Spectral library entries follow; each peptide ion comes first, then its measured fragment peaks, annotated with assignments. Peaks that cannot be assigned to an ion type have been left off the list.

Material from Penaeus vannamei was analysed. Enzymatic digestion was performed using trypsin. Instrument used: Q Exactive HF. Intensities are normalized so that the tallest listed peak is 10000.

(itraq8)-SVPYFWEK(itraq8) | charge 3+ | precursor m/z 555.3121
(136.076 : 2430) "imm Y"
(159.091 : 10000) "imm W"
(233.129 : 1738) "int PY-CO"
(261.123 : 1216) "int PY"
(392.242 : 3193) "b(1)"
(451.315 : 8761) "y(1)"
(463.317 : 1438) "a(2)"
(473.300 : 2190) "b(2)-H2O"
(491.311 : 8971) "b(2)"
(562.349 : 2014) "y(2)-H2O"
(580.359 : 4367) "y(2)"
(723.432 : 1620) "a(4)"
(751.427 : 4478) "b(4)"
(766.440 : 1972) "y(3)"
(898.501 : 1667) "b(5)"
Estimated probability: 0.99

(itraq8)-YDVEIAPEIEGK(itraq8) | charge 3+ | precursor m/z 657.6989
(102.055 : 1757) "imm E"
(136.076 : 2401) "imm Y"
(451.314 : 4678) "y(1)"
(488.782 : 2175) "y(6)^2"
(508.335 : 6736) "y(2)"
(583.298 : 5070) "b(2)"
(637.378 : 4780) "y(3)"
(682.367 : 2672) "b(3)"
(750.464 : 2910) "y(4)"
(811.410 : 10000) "b(4)"
(924.494 : 3617) "b(5)"
(976.558 : 3002) "y(6)"
(995.530 : 3877) "b(6)"
Estimated probability: 0.99